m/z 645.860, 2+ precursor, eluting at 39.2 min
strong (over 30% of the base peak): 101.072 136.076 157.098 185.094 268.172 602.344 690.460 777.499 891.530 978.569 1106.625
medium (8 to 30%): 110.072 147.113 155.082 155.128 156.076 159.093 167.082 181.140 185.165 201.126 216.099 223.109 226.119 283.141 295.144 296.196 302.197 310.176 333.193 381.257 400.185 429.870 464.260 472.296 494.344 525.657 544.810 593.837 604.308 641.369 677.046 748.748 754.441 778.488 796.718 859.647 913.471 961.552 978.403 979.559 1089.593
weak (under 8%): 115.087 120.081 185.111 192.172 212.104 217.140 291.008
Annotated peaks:
Q immonium	101.07
a2	157.10
b2-18	167.08
y1	181.14
b2	185.09
int. LS	201.13
int. QS	216.10
int. PQ	226.12
y2	268.17
b3-18	295.14
y3	381.26
b4	400.19
y4	494.34
y10-18(2+)	544.81
y11-17(2+)	593.84
y11(2+)	602.34
y6	690.46
y7	777.50
y8	891.53
y9-17	961.55
y9	978.57
y10-17	1089.59
y10	1106.63
Possible identities:
1. SPQSNSPVLLSR[Label:13C(6)]	99%
Modified residues: a heavy SILAC label on R12
Formula: C48[13C]6H93N17O19
Intensity explained: 60%
Backbone bonds with an ion: 10 of 11
Protein match: Abasic site processing protein HMCES (HMCES, Q96FZ2)
Residues: 45-56
Order taken from the database: P7-V8

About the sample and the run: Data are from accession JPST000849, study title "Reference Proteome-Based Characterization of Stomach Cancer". The specimen is from Homo sapiens. Sample conditions: strain: SNU-16; material: cells; health: stomach cancer; fraction: fraction 6. The digesting enzyme was trypsin. How were the spectra acquired? On Q Exactive, using HCD.